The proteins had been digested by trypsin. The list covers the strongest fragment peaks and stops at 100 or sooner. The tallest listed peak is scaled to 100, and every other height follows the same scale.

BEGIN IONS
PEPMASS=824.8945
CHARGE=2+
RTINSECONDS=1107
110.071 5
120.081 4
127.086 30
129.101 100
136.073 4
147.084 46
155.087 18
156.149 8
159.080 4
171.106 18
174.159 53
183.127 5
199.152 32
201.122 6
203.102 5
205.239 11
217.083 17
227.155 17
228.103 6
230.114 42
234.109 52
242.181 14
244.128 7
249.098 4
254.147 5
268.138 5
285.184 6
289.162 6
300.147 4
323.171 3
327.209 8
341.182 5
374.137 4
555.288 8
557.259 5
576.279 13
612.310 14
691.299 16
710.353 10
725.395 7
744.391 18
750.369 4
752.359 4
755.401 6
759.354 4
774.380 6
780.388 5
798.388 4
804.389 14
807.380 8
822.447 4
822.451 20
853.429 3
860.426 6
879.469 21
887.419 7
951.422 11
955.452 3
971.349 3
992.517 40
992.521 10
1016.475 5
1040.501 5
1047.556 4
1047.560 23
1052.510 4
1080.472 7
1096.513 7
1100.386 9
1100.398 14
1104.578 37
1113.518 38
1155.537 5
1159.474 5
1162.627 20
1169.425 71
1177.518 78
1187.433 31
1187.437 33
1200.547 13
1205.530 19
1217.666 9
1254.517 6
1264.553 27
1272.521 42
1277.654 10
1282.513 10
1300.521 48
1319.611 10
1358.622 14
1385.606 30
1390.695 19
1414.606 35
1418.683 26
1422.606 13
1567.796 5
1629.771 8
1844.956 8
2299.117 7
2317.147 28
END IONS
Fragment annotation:
ion	m/z
y2	289.162
y5	576.279
y6	691.299
y7	804.389
y8	951.422
y9	1080.472
y10	1177.518
y11	1264.553
y13	1422.606
y8-CH4SO	887.419
y10-CH4SO	1113.518
y11-CH4SO	1200.547
y13-CH4SO	1358.622
y14-H2O^2+	759.354
Sequence: ILGTSPEM[Oxidation]IDSAENR
Assignment confidence: 90%
Mods: oxidation on M8
Formula: C67H113N19O27S
Calculated mass: 1647.7774 Da
Precursor error: -1.8 ppm
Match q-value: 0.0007
Observed mass: 1647.774 Da